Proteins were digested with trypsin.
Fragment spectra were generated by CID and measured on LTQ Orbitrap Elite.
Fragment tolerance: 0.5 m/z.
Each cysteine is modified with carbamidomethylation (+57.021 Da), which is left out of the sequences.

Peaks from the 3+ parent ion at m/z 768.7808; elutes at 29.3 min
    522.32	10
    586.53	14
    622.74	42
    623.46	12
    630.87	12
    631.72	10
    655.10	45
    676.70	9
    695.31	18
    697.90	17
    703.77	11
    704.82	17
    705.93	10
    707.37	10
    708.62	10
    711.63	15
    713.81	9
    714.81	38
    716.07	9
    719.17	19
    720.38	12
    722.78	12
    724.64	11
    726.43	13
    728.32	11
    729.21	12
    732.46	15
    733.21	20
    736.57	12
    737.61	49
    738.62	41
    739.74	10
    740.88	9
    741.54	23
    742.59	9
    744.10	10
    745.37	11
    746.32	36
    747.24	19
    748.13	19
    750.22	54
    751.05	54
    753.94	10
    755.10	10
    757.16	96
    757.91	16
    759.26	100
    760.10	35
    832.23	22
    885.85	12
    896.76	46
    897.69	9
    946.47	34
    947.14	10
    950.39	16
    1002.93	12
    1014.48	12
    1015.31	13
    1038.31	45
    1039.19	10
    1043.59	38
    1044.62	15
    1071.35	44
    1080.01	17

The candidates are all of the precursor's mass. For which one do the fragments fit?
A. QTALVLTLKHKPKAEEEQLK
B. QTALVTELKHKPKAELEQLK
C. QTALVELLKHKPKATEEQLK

C. For the b and y ions, the match counts are 7 for A, 9 for B and 15 for C.

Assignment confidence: very strong, 99%
Ions assigned: 896.76 = y15++; 655.10 = y11++; 1038.31 = y18++; 1043.59 = y9; 946.47 = y8; 832.23 = y14++; 719.17 = y12++; 1044.62 = y9 13C; 586.53 = y10++; 744.10 = b13++